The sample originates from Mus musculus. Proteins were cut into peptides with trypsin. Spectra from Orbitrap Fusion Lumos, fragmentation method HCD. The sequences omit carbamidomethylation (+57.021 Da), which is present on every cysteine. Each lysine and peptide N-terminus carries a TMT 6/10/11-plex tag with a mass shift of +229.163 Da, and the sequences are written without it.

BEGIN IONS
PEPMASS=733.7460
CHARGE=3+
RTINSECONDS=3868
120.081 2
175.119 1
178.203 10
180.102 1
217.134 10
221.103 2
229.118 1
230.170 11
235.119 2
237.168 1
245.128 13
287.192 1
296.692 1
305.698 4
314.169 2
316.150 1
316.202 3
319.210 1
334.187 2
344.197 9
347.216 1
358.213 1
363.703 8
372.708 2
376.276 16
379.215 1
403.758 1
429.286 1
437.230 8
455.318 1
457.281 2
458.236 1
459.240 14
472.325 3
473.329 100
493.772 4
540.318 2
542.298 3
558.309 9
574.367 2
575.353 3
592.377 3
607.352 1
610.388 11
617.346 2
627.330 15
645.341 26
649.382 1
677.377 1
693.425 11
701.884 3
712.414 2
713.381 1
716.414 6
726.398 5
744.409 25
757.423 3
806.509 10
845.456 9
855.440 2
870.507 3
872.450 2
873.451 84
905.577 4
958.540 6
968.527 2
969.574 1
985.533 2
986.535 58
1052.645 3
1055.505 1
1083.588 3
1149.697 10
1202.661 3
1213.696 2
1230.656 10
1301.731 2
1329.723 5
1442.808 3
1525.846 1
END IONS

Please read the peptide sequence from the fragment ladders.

With m/z 733.7460 and charge 3+, the precursor has a neutral mass of 2198.216 Da.

Starting from water plus a proton (19.018), the y series reads from the C-terminus:
y1 376.276: +357.258 = K(+229.16)
y2 473.329: +97.053 = P
y3 610.388: +137.059 = H
y4 757.423: +147.035 = M(+15.99)
y5 870.507: +113.084 = L/I
y6 969.574: +99.067 = V
y8 1213.696: +244.122 = a gap (could be F + P, or L/I + M, in either order)
MH+ - last y ion: 985.53 = an open gap

The b ions, taken from the N-terminus, build up from a proton (1.007):
b1 287.192: +286.185 = G with the terminal +229.16
b3 459.240: +172.048 = a gap (could be D + G, in either order)
b4 558.309: +99.069 = V
b5 645.341: +87.032 = S
b6 744.409: +99.068 = V
b7 873.451: +129.042 = E
b8 986.535: +113.084 = L/I
b9 1083.588: +97.053 = P
b10 1230.656: +147.068 = F
b11 1329.723: +99.067 = V
b12 1442.808: +113.085 = L/I

What the steps support is G[172.048 Da]VSVELPFVLM(+15.99)HPK; they leave the rest open. I and L are not distinguished.

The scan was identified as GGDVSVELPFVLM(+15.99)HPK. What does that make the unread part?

The gap of 172.048 is GD, calculated 172.048.
Total: 2198.218 Da calculated, 2198.216 Da from the precursor.

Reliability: high
Peak labels:
| m/z | ion |
|---|---|
| 473.33 | y2 |
| 873.45 | b7 |
| 986.54 | b8 |
| 645.34 | b5 |
| 744.41 | b6 |
| 376.28 | y1 |
| 627.33 | b5-18 |
| 459.24 | b3 |
| 245.13 | int. PF |
| 693.43 | y4-64 |
| 230.17 | intact tag |
| 610.39 | y3 |
| 217.13 | int. PF-28 |
| 1149.70 | y8-64 |
| 806.51 | y5-64 |
| 1230.66 | b10 |
| 558.31 | b4 |
| 845.46 | a7 |
| 344.20 | int. PFV |
| 716.41 | a6 |
| 958.54 | a8 |
| 1329.72 | b11 |
| 726.40 | b6-18 |
| 305.70 | y3(2+) |
| 905.58 | y6-64 |
| 757.42 | y4 |
| 1052.65 | y7-64 |
| 870.51 | y5 |
| 592.38 | y3-18 |
| 1202.66 | a10 |
| 1083.59 | b9 |
| 575.35 | y8-64(2+) |
| 1442.81 | b12 |
| 1213.70 | y8 |
| 968.53 | b8-18 |
| 855.44 | b7-18 |
| 617.35 | a5 |
| 1301.73 | a11 |
| 457.28 | int. LPFV |
| 120.08 | imm F |
| 235.12 | int. HP |
| 712.41 | precursor-64(3+) |
| 358.21 | int. LPF |
| 455.32 | y2-18 |
| 607.35 | y8(2+) |
| 237.17 | y2(2+) |
| 229.12 | int. VE |
| 347.22 | y4-64(2+) |
| 379.22 | y4(2+) |
| 287.19 | b1 |
| 316.15 | int. SVE |
| 1525.85 | b13-64 |
| 969.57 | y6 |